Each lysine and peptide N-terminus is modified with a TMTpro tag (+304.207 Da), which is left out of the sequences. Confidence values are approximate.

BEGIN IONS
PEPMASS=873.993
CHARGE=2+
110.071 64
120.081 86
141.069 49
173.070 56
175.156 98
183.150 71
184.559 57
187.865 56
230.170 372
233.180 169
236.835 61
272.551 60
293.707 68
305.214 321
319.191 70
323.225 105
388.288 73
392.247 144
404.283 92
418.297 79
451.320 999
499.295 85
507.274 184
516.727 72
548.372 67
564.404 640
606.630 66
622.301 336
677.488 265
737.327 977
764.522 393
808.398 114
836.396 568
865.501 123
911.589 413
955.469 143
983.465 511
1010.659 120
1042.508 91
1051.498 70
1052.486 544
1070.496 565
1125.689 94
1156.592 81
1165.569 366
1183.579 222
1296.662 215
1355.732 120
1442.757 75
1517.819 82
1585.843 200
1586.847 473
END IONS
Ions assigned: y1+ at 451.32, y2+ at 564.40, y3+ at 677.49, y4+ at 764.52, y5+ at 911.59, y6+ at 1010.66, y7+ at 1125.69, y9+ at 1355.73, b1+ at 392.25, b2+ at 507.27, b3+ at 622.30, b4+ at 737.33, b5+ at 836.40, b6+ at 983.47, b7+ at 1070.50, b8+ at 1183.58, b9+ at 1296.66, b7-H2O+ at 1052.49, b8-H2O+ at 1165.57, a5+ at 808.40, a6+ at 955.47, a7+ at 1042.51, imm. F at 120.08, cleaved tag at 305.21
Matches:
- SDDDVFSIIK (99%)
Mods: only the fixed ones
Theoretical neutral mass: 1745.9697 Da
Explained intensity: 74%
Bond coverage: 9 of 9
Taxon: Mus musculus
Precursor neutral mass: 1745.971 Da

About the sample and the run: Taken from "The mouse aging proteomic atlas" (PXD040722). The origin of the sample is Mus musculus. Experimental condition: strain: C57BL/6J; genotype: wild type; mixed in run: ages 6, 15, 24 and 30 months. Enzyme used for proteolysis: trypsin. MS instrument: Orbitrap Fusion Lumos.